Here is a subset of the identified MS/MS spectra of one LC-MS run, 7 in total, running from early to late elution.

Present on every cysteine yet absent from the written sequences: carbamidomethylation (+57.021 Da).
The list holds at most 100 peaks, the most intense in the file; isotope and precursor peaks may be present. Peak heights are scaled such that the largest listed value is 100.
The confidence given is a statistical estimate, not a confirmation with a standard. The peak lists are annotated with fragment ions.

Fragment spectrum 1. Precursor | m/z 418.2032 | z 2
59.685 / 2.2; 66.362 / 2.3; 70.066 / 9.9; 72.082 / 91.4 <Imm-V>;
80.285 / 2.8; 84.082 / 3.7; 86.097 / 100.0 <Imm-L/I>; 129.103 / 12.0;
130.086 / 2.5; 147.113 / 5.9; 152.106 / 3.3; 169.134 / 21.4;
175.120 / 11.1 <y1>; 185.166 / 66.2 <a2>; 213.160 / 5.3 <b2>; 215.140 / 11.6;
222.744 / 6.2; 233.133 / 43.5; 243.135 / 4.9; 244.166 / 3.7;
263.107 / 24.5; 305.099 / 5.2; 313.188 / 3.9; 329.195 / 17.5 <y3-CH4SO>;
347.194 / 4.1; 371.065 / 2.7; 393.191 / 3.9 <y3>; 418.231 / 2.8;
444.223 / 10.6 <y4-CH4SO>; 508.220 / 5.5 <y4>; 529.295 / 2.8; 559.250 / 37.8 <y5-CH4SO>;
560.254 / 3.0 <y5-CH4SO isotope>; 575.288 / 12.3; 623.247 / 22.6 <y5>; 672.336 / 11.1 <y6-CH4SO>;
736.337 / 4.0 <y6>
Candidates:
1. VLDDM[+15.9949]AR (0.99)
Modified residues: oxidation on M5; Intensity explained: 67%; Organism: Sordaria macrospora

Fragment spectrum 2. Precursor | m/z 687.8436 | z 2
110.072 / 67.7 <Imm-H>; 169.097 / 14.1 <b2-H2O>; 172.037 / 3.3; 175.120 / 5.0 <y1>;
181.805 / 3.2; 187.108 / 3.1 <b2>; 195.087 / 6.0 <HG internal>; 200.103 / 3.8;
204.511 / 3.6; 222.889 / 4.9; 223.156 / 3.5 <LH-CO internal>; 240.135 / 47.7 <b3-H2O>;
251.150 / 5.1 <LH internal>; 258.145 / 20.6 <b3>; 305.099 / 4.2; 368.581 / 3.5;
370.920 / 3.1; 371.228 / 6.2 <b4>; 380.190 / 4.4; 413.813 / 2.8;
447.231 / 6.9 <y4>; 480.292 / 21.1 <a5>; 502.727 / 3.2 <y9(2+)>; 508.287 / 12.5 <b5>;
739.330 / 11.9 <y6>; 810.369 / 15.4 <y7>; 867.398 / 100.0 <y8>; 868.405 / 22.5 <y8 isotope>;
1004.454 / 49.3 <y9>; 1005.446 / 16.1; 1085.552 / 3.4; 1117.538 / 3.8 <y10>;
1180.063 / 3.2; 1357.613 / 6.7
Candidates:
1. VSALHGAYEGQSR (0.99)
Modified residues: none; Intensity explained: 87%; Organism: Sordaria macrospora

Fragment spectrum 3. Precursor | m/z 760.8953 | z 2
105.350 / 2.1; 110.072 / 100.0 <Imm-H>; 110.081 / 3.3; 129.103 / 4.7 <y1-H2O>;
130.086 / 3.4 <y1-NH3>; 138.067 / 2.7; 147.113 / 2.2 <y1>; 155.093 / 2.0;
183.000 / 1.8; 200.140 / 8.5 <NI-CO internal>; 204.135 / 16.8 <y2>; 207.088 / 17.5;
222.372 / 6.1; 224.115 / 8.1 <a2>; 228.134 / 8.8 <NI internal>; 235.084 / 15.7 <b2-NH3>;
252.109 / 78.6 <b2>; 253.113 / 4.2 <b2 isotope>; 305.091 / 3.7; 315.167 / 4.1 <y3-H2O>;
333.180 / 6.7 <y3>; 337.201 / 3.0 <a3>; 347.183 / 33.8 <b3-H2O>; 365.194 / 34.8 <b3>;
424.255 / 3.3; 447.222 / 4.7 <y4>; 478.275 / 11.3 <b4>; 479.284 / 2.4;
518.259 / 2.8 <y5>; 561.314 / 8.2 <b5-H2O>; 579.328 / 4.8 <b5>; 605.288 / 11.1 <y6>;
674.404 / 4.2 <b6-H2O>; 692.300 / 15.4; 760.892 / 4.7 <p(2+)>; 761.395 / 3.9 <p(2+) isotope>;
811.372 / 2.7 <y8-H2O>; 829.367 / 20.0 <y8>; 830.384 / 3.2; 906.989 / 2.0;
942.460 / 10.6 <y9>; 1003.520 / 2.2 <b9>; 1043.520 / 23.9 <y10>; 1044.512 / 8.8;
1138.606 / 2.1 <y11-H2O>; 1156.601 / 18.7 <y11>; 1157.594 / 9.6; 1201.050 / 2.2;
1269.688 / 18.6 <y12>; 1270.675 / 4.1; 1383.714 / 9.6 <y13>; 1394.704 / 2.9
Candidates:
1. HNILTLHSSANEGK (0.99)
Modified residues: none; Intensity explained: 84%; Organism: Sordaria macrospora

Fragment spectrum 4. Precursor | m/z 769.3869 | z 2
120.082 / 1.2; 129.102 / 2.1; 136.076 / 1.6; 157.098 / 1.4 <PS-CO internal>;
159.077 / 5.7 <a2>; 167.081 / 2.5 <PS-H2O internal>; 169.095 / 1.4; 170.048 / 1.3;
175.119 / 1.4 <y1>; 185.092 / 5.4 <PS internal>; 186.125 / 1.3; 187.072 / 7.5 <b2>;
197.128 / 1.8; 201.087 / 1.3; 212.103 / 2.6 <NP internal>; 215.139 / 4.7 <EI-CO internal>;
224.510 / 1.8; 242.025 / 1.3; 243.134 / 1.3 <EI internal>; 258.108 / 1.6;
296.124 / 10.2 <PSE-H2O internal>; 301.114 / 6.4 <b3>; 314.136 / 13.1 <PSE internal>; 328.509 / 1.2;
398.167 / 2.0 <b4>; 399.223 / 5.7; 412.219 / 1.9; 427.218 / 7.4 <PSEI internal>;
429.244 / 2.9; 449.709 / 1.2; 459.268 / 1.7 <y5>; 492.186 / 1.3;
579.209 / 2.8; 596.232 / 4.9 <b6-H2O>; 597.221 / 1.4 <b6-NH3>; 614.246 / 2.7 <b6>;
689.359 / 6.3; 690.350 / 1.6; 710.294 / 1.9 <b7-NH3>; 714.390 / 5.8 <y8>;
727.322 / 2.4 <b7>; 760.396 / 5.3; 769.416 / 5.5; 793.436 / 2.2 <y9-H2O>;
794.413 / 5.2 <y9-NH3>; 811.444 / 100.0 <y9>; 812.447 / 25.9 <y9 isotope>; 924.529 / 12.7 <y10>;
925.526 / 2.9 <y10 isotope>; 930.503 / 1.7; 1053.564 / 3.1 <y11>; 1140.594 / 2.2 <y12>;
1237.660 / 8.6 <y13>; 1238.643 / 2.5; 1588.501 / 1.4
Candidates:
1. DANPSEIPPASGLGGR (0.99)
Modified residues: none; Intensity explained: 81%; Organism: Sordaria macrospora

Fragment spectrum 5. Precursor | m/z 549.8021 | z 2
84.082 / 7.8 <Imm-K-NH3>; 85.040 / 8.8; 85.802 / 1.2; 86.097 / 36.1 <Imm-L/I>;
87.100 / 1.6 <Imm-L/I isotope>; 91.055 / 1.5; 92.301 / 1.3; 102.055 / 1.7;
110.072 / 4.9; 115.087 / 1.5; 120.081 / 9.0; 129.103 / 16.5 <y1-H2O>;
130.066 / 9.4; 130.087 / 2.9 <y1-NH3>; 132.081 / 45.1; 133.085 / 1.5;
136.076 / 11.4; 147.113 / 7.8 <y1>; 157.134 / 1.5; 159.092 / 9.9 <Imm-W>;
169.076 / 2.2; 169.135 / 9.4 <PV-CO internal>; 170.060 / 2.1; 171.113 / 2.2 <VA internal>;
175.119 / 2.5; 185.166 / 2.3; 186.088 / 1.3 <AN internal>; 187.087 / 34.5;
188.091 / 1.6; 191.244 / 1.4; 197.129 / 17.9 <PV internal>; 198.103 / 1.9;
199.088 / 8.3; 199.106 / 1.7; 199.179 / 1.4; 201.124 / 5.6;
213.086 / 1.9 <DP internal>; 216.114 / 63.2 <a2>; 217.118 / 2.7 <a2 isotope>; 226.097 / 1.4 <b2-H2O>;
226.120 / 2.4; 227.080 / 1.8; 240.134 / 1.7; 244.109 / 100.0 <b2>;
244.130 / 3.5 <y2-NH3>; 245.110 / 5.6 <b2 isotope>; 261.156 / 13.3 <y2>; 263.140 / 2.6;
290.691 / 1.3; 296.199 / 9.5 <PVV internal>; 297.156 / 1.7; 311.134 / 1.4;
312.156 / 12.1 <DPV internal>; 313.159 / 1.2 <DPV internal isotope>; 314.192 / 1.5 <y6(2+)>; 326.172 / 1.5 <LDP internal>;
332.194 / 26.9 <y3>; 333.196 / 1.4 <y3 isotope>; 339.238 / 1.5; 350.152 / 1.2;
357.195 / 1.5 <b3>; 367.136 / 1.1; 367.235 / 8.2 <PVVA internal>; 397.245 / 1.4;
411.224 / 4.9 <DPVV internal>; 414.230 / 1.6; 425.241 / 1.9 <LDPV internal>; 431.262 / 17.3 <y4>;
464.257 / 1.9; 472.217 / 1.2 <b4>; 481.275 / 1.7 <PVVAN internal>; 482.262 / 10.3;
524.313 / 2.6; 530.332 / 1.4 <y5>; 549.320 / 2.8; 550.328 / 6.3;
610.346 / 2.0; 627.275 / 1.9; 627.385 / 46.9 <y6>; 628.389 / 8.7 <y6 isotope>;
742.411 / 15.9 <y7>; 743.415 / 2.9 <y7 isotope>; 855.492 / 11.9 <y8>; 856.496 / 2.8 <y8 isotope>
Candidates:
1. GWLDPVVANK (0.99)
Modified residues: none; Intensity explained: 70%; Organism: Sordaria macrospora

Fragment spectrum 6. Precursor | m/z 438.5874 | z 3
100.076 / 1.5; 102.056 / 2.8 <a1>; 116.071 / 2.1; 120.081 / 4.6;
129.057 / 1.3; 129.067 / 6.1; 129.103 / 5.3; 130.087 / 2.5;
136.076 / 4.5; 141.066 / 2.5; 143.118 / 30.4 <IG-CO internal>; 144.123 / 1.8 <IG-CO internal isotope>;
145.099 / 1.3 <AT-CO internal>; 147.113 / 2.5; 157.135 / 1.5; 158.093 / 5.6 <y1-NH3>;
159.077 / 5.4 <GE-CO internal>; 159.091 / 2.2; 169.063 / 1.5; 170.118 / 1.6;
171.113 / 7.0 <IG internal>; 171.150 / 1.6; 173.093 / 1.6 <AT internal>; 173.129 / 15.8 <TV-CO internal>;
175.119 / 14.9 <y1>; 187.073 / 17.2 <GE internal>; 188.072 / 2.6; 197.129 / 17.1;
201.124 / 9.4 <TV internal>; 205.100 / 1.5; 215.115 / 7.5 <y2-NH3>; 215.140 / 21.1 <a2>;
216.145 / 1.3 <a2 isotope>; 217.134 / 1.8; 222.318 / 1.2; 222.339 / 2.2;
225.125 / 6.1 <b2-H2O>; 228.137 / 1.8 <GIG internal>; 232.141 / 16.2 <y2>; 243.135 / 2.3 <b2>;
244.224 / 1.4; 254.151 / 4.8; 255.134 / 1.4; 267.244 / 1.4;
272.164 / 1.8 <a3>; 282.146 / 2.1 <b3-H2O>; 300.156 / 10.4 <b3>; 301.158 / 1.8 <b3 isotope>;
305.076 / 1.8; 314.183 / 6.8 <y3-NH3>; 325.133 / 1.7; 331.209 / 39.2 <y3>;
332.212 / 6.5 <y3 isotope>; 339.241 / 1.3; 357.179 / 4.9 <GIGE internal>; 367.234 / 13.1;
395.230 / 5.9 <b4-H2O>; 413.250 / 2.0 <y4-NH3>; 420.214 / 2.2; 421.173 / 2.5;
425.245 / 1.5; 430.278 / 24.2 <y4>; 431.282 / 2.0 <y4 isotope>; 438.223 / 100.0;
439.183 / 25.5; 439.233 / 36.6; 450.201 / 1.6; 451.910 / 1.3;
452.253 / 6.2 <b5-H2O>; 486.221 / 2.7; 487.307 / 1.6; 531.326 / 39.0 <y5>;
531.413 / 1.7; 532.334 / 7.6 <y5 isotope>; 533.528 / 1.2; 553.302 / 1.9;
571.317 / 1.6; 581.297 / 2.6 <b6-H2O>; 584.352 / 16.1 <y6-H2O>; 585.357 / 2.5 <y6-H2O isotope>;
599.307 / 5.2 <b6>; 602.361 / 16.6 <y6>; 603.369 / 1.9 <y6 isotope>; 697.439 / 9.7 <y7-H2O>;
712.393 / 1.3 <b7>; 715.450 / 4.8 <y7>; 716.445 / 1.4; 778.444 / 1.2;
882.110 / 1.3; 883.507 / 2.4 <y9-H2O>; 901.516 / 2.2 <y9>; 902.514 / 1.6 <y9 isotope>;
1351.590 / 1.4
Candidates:
1. EIGIGELATVVGR (0.99)
Modified residues: none; Intensity explained: 58%

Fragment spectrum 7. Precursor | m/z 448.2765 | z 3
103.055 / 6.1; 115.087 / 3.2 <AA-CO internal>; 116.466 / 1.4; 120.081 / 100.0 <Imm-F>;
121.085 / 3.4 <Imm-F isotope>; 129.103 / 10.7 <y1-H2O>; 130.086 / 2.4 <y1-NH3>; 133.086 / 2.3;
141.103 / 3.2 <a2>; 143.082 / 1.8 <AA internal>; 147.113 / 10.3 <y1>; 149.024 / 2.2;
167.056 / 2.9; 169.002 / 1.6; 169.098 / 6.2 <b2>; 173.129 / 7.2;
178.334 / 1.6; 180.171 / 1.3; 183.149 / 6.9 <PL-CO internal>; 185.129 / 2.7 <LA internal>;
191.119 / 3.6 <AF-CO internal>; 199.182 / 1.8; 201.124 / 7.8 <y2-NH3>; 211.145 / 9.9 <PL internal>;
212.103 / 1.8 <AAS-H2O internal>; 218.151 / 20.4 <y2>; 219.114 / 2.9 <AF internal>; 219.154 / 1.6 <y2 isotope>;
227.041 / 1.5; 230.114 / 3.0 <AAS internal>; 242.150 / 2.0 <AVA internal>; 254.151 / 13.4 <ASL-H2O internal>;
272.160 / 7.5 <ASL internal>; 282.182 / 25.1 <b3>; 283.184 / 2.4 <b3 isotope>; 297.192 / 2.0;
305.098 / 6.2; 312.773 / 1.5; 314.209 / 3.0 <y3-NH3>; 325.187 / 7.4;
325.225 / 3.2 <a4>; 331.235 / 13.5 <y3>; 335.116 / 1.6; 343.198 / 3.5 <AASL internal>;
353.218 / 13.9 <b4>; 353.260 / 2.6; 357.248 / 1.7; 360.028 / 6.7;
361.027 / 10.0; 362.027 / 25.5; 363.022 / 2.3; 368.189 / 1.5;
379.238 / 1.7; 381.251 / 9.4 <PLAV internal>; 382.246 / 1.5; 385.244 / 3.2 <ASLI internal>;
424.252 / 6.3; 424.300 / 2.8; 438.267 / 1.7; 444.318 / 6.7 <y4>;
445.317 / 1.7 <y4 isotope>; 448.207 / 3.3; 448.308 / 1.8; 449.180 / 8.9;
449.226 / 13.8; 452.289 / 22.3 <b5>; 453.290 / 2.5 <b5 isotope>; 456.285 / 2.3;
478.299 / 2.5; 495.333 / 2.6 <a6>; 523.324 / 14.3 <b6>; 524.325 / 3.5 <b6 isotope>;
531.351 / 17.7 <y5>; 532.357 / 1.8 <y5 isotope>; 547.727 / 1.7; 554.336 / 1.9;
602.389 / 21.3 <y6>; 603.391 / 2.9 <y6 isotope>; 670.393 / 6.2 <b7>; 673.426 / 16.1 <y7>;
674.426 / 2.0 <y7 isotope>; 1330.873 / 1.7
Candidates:
1. APLAVAFAASLIAK (0.99)
Modified residues: none; Intensity explained: 74%; Organism: Sordaria macrospora

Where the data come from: In terms of species, the sample is from Sordaria macrospora. The sample: genotype: wild type; medium: SWG medium. The sample was digested using trypsin. Data were collected with HCD fragmentation on Q Exactive HF.